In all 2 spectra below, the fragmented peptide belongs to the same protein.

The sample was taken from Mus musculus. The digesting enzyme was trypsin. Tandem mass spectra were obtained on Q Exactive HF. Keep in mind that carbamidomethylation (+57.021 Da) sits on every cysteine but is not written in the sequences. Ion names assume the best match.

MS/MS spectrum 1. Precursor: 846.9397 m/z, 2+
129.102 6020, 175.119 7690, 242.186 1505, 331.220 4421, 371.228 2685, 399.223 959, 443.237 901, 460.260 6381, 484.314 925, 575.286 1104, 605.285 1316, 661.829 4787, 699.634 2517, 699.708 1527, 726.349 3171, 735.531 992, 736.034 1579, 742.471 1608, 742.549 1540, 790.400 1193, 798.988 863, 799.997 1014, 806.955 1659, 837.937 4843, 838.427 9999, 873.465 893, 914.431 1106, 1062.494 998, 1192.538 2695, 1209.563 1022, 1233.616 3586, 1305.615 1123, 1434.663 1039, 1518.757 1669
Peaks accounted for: y1 at 175.119, b2 at 242.186, y2 at 331.220, b3 at 371.228, y3-NH3 at 443.237, y3 at 460.260, b4 at 484.314, y4 at 575.286, y9^2 at 605.285, y10^2 at 661.829, y11^2 at 726.349, y12^2 at 790.400, precursor-H2O^2 at 837.937, precursor-NH3^2 at 838.427, y7-NH3 at 914.431, y8 at 1062.494, y9-NH3 at 1192.538, y9 at 1209.563, b10 at 1233.616, y10-NH3 at 1305.615, y11-NH3 at 1434.663, b12 at 1518.757
Match: LKEIFMQVEDERR
Conf.: very strong, 99%
Also possible: -

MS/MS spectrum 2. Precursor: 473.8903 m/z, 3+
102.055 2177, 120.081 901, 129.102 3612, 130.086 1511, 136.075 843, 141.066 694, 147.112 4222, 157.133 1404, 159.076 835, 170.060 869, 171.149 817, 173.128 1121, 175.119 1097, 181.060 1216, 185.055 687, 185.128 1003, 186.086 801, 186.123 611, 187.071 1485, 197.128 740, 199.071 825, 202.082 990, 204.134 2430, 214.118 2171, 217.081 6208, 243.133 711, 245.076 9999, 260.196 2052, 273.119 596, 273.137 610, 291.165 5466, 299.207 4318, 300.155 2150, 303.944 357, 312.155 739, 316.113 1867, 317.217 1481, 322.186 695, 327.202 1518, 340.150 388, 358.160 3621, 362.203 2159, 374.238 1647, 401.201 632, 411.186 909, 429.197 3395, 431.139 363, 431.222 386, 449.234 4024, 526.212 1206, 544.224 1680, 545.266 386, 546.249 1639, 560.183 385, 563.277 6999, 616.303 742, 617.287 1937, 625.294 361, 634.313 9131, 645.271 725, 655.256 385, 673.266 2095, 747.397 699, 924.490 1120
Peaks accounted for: immonium E at 102.055, y1-H2O at 129.102, y1-NH3 at 130.086, int SA-H2O at 141.066, y1 at 147.112, int LA-CO at 157.133, int SA at 159.076, int LA at 185.128, int AN at 186.086, y2-H2O at 186.123, int AD at 187.071, int NS at 202.082, y2 at 204.134, a2 at 217.081, int EL at 243.133, b2 at 245.076, int ANS at 273.119, y6-H2O^2 at 273.137, y3 at 291.165, int LAD at 300.155, int ADE at 316.113, b3-H2O at 340.150, b3 at 358.160, y4 at 362.203, a4 at 401.201, b4-H2O at 411.186, b4 at 429.197, y5-H2O at 431.222, y5 at 449.234, b5-H2O at 526.212, b5 at 544.224, y6-H2O at 545.266, y6-NH3 at 546.249, y6 at 563.277, y7-H2O at 616.303, y7-NH3 at 617.287, y7 at 634.313, a6 at 645.271, b6-H2O at 655.256, b6 at 673.266, y8 at 747.397
Match: DELADEIANSASGK
Conf.: very strong, 99%
Also possible: -

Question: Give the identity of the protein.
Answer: Myosin-10 (Myh10, Q61879).